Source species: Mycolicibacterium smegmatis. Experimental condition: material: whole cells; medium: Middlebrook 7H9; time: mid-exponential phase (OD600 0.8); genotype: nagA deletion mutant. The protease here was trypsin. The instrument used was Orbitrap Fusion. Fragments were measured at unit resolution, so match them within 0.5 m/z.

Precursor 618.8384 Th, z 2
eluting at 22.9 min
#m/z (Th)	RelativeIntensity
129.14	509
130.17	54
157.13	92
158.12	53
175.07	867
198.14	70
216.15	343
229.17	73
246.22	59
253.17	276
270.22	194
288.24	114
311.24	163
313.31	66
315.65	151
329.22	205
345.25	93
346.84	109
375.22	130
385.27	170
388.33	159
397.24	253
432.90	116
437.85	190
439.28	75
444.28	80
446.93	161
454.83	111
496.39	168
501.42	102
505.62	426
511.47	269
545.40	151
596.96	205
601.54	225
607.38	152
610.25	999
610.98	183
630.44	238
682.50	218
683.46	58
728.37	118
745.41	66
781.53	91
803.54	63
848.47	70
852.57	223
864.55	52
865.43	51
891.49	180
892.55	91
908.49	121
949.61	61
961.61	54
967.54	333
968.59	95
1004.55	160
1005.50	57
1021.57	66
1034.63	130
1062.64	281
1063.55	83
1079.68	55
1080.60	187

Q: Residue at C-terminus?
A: It is arginine (R).

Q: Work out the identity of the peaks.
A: y1 at 175.07, y4 at 501.42, y5 at 630.44, y5++ at 315.65, y6 at 745.41, y7 at 908.49, y7++ at 454.83, y8 at 1021.57, y8++ at 511.47, b2 at 216.15, b3 at 329.22, b5 at 607.38, b9 at 1062.64, y1-H2O at 157.13, y2-H2O at 313.31, y6-NH3 at 728.37, y7-NH3 at 891.49, y8-NH3 at 1004.55, b2-H2O at 198.14, b3-H2O at 311.24, precursor-H2O++ at 610.25, y7-NH3 isotope at 892.55, y8-NH3 isotope at 1005.50, b9 isotope at 1063.55

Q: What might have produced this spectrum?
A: {"SKLYDEAVRR": "99%"}